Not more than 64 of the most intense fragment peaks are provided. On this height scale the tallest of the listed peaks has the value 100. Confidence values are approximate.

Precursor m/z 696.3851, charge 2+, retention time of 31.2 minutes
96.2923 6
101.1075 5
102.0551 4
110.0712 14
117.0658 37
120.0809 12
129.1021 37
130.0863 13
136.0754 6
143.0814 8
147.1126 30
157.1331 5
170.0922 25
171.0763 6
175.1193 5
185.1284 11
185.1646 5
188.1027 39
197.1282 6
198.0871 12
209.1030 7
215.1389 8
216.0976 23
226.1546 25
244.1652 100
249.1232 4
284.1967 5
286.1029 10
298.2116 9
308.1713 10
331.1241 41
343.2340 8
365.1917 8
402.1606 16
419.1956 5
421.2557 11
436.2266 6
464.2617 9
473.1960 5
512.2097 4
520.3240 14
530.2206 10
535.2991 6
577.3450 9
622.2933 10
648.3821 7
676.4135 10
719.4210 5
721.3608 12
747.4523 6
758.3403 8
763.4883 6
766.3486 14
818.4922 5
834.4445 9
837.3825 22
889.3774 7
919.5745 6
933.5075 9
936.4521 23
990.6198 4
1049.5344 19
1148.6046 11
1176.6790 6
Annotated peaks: 101.11 [Imm-K]; 110.07 [Imm-H]; 117.07 [a1]; 129.10 [y1-H2O]; 130.09 [y1-NH3]; 143.08 [internal AA]; 147.11 [y1]; 188.10 [a2]; 197.13 [internal VP]; 198.09 [b2-H2O]; 209.10 [internal HA]; 216.10 [b2]; 226.15 [y2-H2O]; 244.17 [y2]; 284.20 [internal AVI]; 308.17 [internal VHA]; 331.12 [b3]; 343.23 [y3]; 365.19 [internal AGVH]; 402.16 [b4]; 419.20 [b9++]; 421.26 [internal HAVI]; 473.20 [b5]; 512.21 [b6-H2O]; 530.22 [b6]; 763.49 [y7]; 766.35 [b8]; 837.38 [b9]; 919.57 [y9]; 936.45 [b10]; 1049.53 [b11]; 1148.60 [b12]; 1176.68 [y12]
Likeliest peptide: (cam)-SADAAGVHAVIVPK (0.75)
Measured neutral mass: 1390.756 Da

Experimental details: Material from Escherichia coli was analysed. The enzyme used for digestion was trypsin. Precursors were fragmented using HCD; instrument: Q Exactive.